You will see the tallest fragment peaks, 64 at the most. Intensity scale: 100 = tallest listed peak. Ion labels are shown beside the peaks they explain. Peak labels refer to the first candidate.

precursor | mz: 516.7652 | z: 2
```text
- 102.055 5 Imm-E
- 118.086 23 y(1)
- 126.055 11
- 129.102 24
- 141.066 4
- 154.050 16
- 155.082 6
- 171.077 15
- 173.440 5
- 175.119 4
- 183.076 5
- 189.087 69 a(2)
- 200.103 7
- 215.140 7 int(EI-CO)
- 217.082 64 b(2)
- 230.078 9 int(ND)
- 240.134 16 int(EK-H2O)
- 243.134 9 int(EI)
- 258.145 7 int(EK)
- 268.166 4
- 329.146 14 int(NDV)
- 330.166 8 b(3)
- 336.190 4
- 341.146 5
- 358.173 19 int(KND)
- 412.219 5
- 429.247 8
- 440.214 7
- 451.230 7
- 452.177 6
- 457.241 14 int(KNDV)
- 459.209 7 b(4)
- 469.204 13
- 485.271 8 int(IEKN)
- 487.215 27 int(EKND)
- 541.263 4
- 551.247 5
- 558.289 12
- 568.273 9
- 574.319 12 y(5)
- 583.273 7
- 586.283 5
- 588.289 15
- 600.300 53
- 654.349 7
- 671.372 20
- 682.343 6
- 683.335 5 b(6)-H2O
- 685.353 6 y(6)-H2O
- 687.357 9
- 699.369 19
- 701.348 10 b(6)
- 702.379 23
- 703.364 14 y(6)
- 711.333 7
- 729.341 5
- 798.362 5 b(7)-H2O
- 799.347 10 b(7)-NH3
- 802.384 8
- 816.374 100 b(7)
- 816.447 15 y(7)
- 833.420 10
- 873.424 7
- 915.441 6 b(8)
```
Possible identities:
  SEIEKNDVV [0.99]
Mods: none; Precursor error: +2.3 ppm; Explained intensity: 56%; Cleavages seen: 6 of 8; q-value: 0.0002; Protein: Endothelial PAS domain-containing protein 1 (EPAS1, Q99814); Taxon: Homo sapiens; Observed mass: 1031.516 Da; Stretches of unproven order: S1-E2, K5-N6
Probably co-isolated: GTADVHFER (2+), giving 175.119 y(1); 451.230 y(3); 588.289 y(4); 687.357 y(5); 802.384 y(6); 873.424 y(7)

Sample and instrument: Taxonomy: Homo sapiens. Data were acquired on peptides that had not been treated with a protease. MS instrument: Orbitrap Fusion.